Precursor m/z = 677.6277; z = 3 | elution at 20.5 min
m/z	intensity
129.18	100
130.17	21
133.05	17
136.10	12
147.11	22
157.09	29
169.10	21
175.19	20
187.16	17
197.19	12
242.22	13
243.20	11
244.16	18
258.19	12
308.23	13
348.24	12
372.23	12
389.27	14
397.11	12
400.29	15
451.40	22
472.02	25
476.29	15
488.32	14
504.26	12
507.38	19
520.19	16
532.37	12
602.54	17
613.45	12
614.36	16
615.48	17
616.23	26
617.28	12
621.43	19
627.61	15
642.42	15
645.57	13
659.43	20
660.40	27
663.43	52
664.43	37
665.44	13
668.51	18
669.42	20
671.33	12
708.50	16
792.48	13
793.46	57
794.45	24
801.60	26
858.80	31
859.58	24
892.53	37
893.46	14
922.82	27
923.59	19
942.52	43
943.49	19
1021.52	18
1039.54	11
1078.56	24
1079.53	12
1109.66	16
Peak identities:
mz,ion
147.11,y1
389.27,y3
476.29,y4
892.53,y8
1021.52,y9
1078.56,y10
308.23,b3
507.38,b6
621.43,b7
129.18,y1-H2O
258.19,y2-H2O
660.40,y6-H2O
668.51,b14-H2O²⁺
793.46,y7 or b9
893.46,y8 13C
1079.53,y10 13C
Match: VHAAGANDGC(cam)GEVDSDSLEK (confident, 99%)
Chemical formula: C80H127N25O35S
Calculated mass: 2029.8647 Da
Precursor error: -1.7 ppm
Intensity explained: 32%
Bonds covered: 9 of 19
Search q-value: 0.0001
From protein: Synembryn-A (A0A913X066)
Precursor neutral mass: 2029.861 Da

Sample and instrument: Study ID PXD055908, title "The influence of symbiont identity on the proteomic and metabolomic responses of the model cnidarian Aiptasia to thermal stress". Biological source: Exaiptasia diaphana. Sample details: material: host tissue fraction (symbionts removed). Enzymatic digestion was performed using trypsin. Spectra from Orbitrap Fusion Lumos, fragmentation method HCD. Fragment tolerance: 0.5 m/z.